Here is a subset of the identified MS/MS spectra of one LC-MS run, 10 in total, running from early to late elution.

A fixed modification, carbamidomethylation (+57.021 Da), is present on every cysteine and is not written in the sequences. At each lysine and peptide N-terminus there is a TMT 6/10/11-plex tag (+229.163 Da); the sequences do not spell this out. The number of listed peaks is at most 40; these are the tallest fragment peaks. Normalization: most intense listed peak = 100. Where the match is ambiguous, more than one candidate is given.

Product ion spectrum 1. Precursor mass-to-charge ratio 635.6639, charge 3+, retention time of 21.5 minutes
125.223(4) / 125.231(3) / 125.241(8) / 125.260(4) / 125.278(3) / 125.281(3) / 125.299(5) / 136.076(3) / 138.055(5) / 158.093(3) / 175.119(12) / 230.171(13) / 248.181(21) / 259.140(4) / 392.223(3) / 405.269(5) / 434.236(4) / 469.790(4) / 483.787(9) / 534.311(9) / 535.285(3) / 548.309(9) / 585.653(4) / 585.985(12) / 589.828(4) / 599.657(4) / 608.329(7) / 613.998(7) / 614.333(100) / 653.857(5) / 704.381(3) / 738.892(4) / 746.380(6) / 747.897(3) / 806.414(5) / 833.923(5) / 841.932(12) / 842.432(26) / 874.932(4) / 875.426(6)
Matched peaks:
y1: 175.119
y4: 434.236
y5: 535.285
b4(2+): 483.787
b5(2+): 548.309
y1-NH3: 158.093
y2-NH3: 259.140
y7-CH4SO: 746.380
y8-CH4SO: 875.426
b10-H2O(2+): 806.414
prec-CH4SO(3+): 614.333
immonium Y: 136.076
whole tag: 230.171
Putative peptide: SKYEEM[Oxidation]QTSATR (prob. 90%)
Mods: oxidation on M6 | Chemical formula: C74[13C]8H135N19[15N]2O28S | Precursor error: -0.9 ppm | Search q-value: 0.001 | From protein: Keratin 8 (A0A8C4YSX2) | Location: 460-471 | Stretches of unproven order: S1-E4, M6-Q7, S9-T11

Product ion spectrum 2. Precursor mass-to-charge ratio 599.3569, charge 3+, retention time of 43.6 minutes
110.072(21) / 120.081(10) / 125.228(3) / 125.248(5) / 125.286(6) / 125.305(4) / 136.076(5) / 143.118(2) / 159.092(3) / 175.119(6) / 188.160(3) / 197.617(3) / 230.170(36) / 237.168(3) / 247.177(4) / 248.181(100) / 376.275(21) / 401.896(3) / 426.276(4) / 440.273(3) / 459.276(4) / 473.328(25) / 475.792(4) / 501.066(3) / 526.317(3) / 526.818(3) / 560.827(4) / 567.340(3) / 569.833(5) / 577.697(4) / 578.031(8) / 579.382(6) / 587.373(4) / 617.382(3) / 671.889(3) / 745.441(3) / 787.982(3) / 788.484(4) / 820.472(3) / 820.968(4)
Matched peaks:
y1: 376.275
y2: 473.328
y2(2+): 237.168
y3: 587.373
y5: 745.441
b5(2+): 440.273
b6(2+): 475.792
b7(2+): 526.317
b8(2+): 569.833
b3-NH3: 579.382
b8-H2O(2+): 560.827
immonium W: 159.092
whole tag: 230.170
b7(2+) 13C: 526.818
Putative peptide: RPLPWATSANPK (prob. 99%)
Mods: only the fixed ones | Chemical formula: C77[13C]8H136N20[15N]2O20 | Precursor error: -1.2 ppm | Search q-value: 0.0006 | From protein: methylenetetrahydrofolate reductase (NADPH) (MTHFR, A0A8C5B2F5) | Location: 370-381 | Stretches of unproven order: R1-W5

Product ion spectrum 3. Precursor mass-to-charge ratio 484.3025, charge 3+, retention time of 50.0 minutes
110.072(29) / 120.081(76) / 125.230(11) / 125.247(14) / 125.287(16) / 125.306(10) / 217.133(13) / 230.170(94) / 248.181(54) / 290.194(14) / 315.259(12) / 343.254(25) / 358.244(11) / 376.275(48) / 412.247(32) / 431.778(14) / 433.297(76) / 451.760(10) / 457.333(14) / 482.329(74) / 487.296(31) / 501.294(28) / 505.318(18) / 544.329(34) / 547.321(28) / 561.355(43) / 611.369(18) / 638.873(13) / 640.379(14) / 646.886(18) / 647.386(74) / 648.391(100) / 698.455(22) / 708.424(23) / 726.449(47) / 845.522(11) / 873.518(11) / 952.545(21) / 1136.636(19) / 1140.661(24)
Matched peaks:
y1: 376.275
y2: 433.297
y3: 561.355
y4: 708.424
y6: 952.545
b1: 343.254
y3-NH3: 544.329
b2-NH3: 482.329
b3-NH3(2+): 290.194
b4-NH3: 726.449
b5-NH3: 873.518
b6-NH3(2+): 501.294
a1: 315.259
immonium F: 120.081
whole tag: 230.170
Putative peptide: IRPFFQGK (prob. 99%)
Mods: only the fixed ones | Chemical formula: C64[13C]8H113N15[15N]2O14 | Precursor error: -0.4 ppm | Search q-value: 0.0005 | From protein: Fibrinogen beta chain (fgb, A0A8C5FEF8) | Location: 487-494 | Stretches of unproven order: P3-F4

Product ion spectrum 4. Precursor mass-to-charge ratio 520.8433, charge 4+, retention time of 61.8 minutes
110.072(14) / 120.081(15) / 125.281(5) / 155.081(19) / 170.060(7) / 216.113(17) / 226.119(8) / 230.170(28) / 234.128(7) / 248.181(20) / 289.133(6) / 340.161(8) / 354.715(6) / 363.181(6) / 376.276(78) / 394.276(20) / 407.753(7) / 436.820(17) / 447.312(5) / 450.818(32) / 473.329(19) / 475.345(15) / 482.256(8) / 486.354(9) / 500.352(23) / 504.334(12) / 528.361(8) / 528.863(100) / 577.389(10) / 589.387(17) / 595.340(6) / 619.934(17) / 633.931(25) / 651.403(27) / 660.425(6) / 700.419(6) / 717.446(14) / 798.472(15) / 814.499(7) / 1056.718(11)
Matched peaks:
y1: 376.276
y2: 475.345
y3: 589.387
y4: 660.425
y5: 717.446
y6: 814.499
y6(2+): 407.753
b3(2+): 394.276
b4(2+): 450.818
b5(2+): 500.352
b6: 1056.718
b6(2+): 528.863
b7(2+): 577.389
b8(2+): 633.931
y5-NH3: 700.419
int. GP: 155.081
int. PGA: 226.119
int. PGAN: 340.161
whole tag: 230.170
Putative peptide: KLSLVGPLPGANVK (prob. 99%)
Mods: only the fixed ones | Chemical formula: C88[13C]12H173N20[15N]3O23 | Precursor error: +2.5 ppm | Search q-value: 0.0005 | From protein: Probable serine carboxypeptidase CPVL (CPVL, A0A8C5CCX5) | Location: 63-76 | Stretches of unproven order: K1-S3

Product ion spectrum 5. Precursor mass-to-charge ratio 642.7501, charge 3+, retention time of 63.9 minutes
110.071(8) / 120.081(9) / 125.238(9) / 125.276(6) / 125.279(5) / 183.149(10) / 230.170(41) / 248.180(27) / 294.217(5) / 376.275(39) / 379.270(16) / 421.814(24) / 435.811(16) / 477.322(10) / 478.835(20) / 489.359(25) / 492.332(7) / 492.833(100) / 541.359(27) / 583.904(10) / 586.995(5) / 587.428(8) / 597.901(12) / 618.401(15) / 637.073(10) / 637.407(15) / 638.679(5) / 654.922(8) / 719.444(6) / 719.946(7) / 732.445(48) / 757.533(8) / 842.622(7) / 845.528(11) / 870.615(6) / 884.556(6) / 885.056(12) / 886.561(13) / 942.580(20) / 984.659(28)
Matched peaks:
y1: 376.275
y2: 489.359
y3: 618.401
y4: 732.445
y5: 845.528
y6: 942.580
b1: 587.428
b1(2+): 294.217
b3: 757.533
b3(2+): 379.270
b4: 870.615
b4(2+): 435.811
b5: 984.659
b5(2+): 492.833
b6(2+): 541.359
b7(2+): 597.901
b8(2+): 654.922
b9(2+): 719.444
a4: 842.622
prec-NH3(3+): 637.073
whole tag: 230.170
prec-NH3(3+) 13C: 637.407
b9(2+) 13C: 719.946
Putative peptide: KLGLNPLNELK (prob. 99%)
Mods: only the fixed ones | Chemical formula: C80[13C]12H159N18[15N]3O22 | Precursor error: +0.1 ppm | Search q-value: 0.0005 | Stretches of unproven order: L2-G3

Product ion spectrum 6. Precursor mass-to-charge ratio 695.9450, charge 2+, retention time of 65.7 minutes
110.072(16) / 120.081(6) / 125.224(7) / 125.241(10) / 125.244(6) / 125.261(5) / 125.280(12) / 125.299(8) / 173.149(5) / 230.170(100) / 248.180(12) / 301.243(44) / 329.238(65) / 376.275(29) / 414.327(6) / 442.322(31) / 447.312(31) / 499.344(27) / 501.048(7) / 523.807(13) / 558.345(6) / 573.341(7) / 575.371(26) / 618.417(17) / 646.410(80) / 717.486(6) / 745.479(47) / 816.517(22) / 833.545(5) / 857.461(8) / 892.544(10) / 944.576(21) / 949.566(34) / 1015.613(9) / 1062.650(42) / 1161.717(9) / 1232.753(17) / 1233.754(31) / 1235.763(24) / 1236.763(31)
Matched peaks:
y1: 376.275
y2: 447.312
y3: 575.371
y6: 892.544
y7: 949.566
y8: 1062.650
b1: 329.238
b2: 442.322
b3: 499.344
b4: 646.410
b5: 745.479
b6: 816.517
b7: 944.576
b8: 1015.613
y3-NH3: 558.345
a1: 301.243
a2: 414.327
a4: 618.417
a5: 717.486
immonium F: 120.081
whole tag: 230.170
Putative peptide: VLGFVAQAK (prob. 99%)
Mods: only the fixed ones | Chemical formula: C60[13C]8H113N13[15N]2O15 | Precursor error: +0.3 ppm | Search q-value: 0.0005 | From protein: Aldehyde dehydrogenase 9 family, member A1a, tandem duplicate 1 (ALDH9A1, A0A8C5BB35) | Location: 349-357 | Stretches of unproven order: none

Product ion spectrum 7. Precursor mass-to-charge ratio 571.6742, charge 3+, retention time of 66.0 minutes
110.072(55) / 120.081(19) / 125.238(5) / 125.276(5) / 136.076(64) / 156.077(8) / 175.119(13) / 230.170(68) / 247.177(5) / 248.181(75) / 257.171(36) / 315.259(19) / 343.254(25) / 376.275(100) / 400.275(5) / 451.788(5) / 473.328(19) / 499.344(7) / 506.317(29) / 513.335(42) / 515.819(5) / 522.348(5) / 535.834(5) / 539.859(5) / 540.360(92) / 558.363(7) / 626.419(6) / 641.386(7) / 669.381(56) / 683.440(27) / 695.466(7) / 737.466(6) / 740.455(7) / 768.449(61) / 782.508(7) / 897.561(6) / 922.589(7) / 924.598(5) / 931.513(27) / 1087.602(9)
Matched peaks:
y1: 376.275
y2: 513.335
y2(2+): 257.171
y3: 626.419
y4: 683.440
y5: 782.508
b1: 343.254
b2: 506.317
b3: 669.381
b4: 768.449
b5: 931.513
b7: 1087.602
a1: 315.259
a3: 641.386
a4: 740.455
immonium H: 110.072
immonium Y: 136.076
whole tag: 230.170
Putative peptide: IYYVYVGLHK (prob. 99%)
Mods: only the fixed ones | Chemical formula: C79[13C]8H131N15[15N]2O18 | Precursor error: -3.5 ppm | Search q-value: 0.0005 | From protein: trypsin (Q2VWB8) | Location: 62-71 | Stretches of unproven order: none

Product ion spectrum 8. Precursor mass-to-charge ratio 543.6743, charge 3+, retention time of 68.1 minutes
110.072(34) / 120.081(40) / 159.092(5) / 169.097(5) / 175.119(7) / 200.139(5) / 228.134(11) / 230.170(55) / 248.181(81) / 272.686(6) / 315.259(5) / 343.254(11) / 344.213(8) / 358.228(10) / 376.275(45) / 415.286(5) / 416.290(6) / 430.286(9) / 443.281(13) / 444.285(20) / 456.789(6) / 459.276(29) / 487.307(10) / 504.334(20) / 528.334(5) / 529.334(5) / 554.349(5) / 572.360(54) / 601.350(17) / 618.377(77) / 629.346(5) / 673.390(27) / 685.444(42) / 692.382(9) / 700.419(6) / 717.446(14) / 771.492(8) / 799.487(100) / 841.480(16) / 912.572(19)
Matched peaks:
y1: 376.275
y2: 504.334
y3: 618.377
y4: 717.446
y7(2+): 529.334
b1: 358.228
b2: 459.276
b3: 572.360
b4: 685.444
b5: 799.487
b6: 912.572
y2-NH3: 487.307
y3-NH3: 601.350
y4-NH3: 700.419
b3-H2O: 554.349
a5: 771.492
int. LN-CO: 200.139
int. LN: 228.134
whole tag: 230.170
Putative peptide: QTILNLVNQK (prob. 99%)
Mods: only the fixed ones | Chemical formula: C67[13C]8H131N17[15N]2O20 | Precursor error: -1.0 ppm | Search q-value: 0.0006 | From protein: SAC domain-containing protein (sacm1la, A0A8C5AYQ7) | Location: 302-311 | Stretches of unproven order: none

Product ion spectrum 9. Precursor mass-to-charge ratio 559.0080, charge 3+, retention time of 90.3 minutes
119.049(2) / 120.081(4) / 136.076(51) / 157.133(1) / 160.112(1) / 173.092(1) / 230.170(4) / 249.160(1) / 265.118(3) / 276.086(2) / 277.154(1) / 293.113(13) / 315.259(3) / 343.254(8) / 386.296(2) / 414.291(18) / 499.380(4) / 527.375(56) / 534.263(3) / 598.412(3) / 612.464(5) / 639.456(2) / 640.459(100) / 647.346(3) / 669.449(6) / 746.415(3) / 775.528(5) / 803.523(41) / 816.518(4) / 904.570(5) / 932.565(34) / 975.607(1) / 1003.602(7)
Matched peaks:
y5: 534.263
y6: 647.346
y7: 746.415
b1: 343.254
b3: 527.375
b4: 598.412
b5: 669.449
b6: 816.518
a1: 315.259
a3: 499.380
immonium F: 120.081
whole tag: 230.170
Putative peptide: ILAAAFIVLTNSGR (prob. 95%)
Mods: only the fixed ones | Chemical formula: C74[13C]4H132N19[15N]O20 | Precursor error: -0.6 ppm | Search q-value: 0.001 | From protein: Pyruvate kinase (pkma, A0A8C5BNE0) | Location: 530-543 | Stretches of unproven order: L2-A3, T10-R14

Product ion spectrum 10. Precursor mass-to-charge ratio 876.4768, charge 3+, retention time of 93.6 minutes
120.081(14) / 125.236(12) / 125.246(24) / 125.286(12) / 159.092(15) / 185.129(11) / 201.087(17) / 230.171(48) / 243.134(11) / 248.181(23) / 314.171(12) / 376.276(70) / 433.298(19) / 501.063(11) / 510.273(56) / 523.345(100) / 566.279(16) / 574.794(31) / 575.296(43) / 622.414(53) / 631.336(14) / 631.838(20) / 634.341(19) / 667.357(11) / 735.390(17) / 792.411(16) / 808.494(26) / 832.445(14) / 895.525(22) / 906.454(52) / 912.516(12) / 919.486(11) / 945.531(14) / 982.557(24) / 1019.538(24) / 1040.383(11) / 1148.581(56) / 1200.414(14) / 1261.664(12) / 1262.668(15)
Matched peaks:
y1: 376.276
y2: 523.345
y3: 622.414
y4: 808.494
y5: 895.525
y6: 982.557
b3: 634.341
b4: 735.390
b5: 792.411
b6: 906.454
b7: 1019.538
b8: 1148.581
b9: 1261.664
int. LA: 185.129
int. AE: 201.087
int. LE: 243.134
int. ELA: 314.171
immonium F: 120.081
immonium W: 159.092
whole tag: 230.171
b9 13C: 1262.668
Putative peptide: FEQTGNLELAEALSSWVFK (prob. 99%)
Mods: only the fixed ones | Chemical formula: C116[13C]8H189N25[15N]2O35 | Precursor error: +1.4 ppm | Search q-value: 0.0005 | From protein: Dolichyl-diphosphooligosaccharide--protein glycosyltransferase 48 kDa subunit (ddost, A0A8C5D0P9) | Location: 292-310 | Stretches of unproven order: F1-Q3, A10-L13

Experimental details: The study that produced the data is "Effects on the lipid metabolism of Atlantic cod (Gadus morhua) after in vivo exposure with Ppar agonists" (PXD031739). The sample originates from Gadus morhua. Juvenile male Atlantic cod were injected with the Ppar agonists WY-14,643 or GW501516 at low and high dose, or with solvent control. Liver proteomics with TMT 10-plex labelling was used to study effects on lipid metabolism. Sample conditions: material: liver. The proteins underwent trypsin digestion. The measurements used Q Exactive as the mass spectrometer and HCD for fragmentation.